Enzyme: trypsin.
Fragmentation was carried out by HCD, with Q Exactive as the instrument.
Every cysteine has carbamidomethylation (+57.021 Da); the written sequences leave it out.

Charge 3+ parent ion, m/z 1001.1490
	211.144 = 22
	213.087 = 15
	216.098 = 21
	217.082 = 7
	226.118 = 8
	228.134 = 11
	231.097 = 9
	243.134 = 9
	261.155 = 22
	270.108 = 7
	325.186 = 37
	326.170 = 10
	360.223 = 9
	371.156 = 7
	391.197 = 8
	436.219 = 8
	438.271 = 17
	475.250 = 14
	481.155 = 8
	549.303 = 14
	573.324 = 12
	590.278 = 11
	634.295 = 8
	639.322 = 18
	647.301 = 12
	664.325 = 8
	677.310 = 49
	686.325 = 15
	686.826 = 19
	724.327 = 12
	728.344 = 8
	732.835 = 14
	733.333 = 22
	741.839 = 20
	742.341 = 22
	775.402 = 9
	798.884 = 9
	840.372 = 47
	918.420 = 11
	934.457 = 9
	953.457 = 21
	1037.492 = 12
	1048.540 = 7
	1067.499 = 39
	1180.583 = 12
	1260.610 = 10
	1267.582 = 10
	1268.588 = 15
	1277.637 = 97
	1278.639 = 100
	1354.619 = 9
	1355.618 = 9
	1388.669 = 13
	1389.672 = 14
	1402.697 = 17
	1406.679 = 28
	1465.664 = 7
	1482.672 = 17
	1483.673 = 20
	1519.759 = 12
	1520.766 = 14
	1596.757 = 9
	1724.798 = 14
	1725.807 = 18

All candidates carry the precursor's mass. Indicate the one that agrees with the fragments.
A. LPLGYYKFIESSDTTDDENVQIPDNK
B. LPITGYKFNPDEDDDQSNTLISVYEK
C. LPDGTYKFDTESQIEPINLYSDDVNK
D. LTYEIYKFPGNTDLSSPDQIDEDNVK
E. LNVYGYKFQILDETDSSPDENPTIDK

LPDGTYKFDTESQIEPINLYSDDVNK, labeled C. Looking at matched b and y ions, we get 2 for A, 1 for B, 24 for C, 2 for D and 2 for E.

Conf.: near certain
Peaks accounted for: 261.155 y(2), 360.223 y(3), 475.250 y(4), 590.278 y(5), 677.310 y(6), 840.372 y(7), 953.457 y(8), 1067.499 y(9), 1180.583 y(10), 1277.637 y(11), 639.322 y(11)^2, 1406.679 y(12), 1519.759 y(13), 211.144 b(2), 326.170 b(3), 647.301 b(6), 775.402 b(7), 1037.492 b(9), 1267.582 b(11), 634.295 b(11)^2, 1354.619 b(12), 1482.672 b(13), 741.839 b(13)^2, 1724.798 b(15), 1260.610 y(11)-NH3, 1388.669 y(12)-H2O, 732.835 b(13)-H2O^2, 733.333 b(13)-NH3^2, 213.087 internal PD, 216.098 internal SQ, 217.082 internal DT, 228.134 internal IN, 231.097 internal TE, 243.134 internal IE, 270.108 internal PDG, 325.186 internal PIN, 371.156 internal PDGT, 391.197 internal KFD, 438.271 internal PINL, 481.155 internal YSDD, 742.341 b(13)^2 M+1, 1268.588 b(11) M+1, 1278.639 y(11) M+1, 1355.618 b(12) M+1, 1389.672 y(12)-H2O M+1, 1483.673 b(13) M+1, 1520.766 y(13) M+1, 1725.807 b(15) M+1